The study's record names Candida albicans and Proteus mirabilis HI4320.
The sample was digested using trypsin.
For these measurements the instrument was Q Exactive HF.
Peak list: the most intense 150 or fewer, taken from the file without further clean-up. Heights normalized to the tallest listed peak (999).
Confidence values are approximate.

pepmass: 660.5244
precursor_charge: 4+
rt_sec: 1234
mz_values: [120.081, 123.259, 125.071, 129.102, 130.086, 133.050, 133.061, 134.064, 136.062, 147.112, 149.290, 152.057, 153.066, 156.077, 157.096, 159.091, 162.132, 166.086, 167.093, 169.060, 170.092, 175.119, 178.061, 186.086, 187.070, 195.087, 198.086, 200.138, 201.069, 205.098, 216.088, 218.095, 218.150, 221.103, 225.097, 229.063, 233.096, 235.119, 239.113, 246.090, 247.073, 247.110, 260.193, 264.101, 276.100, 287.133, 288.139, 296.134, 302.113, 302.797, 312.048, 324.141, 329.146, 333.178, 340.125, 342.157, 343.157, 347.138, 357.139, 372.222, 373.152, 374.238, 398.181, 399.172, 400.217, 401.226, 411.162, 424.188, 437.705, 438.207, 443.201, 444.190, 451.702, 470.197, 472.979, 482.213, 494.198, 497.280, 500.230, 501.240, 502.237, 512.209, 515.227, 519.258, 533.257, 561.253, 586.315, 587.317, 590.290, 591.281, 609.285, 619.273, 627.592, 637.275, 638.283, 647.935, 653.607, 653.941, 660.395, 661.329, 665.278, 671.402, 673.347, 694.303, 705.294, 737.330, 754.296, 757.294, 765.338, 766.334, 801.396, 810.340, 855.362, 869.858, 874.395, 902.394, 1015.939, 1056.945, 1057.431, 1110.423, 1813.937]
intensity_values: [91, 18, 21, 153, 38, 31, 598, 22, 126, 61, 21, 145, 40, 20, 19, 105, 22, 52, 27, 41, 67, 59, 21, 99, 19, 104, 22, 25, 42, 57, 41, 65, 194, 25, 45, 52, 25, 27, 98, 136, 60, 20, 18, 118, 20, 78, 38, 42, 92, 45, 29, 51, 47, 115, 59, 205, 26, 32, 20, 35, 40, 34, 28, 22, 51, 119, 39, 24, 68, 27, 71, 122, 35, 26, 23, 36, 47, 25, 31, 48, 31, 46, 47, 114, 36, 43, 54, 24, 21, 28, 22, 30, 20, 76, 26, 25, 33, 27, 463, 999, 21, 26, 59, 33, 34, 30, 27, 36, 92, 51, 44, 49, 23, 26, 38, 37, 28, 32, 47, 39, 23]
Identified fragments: 133.06 -> y1, 264.10 -> y2, 205.10 -> b2, 342.16 -> b3, 443.20 -> b4, 500.23 -> b5, 637.28 -> b6, 694.30 -> b7, 765.34 -> b8, 902.39 -> b9, 451.70 -> b9++, 502.24 -> b10++, 810.34 -> b16++, 653.61 -> b19+++, 246.09 -> y2-H2O, 247.07 -> y2-NH3, 324.14 -> b3-H2O, 482.21 -> b5-H2O, 619.27 -> b6-H2O, 737.33 -> b15-NH3++, 869.86 -> b17-H2O++, 1056.95 -> b21-H2O++, 1057.43 -> b21-NH3++, 609.29 -> a6, 296.13 -> GHT internal, 340.13 -> HSD internal, 347.14 -> TMN internal, 411.16 -> HSDA internal, 120.08 -> F immonium, 134.06 -> y1 isotope, 638.28 -> b6 isotope, 653.94 -> b19+++ isotope, 766.33 -> b8 isotope
Best candidate: FGHTGHGAHTGSNQTEHSDATMNMN [very high]
Modifications: none
Elemental formula: C105H155N37O40S2
Backbone bonds with an ion: 13 of 24
Organism: Proteus mirabilis
Specificity: one end was not made by the enzyme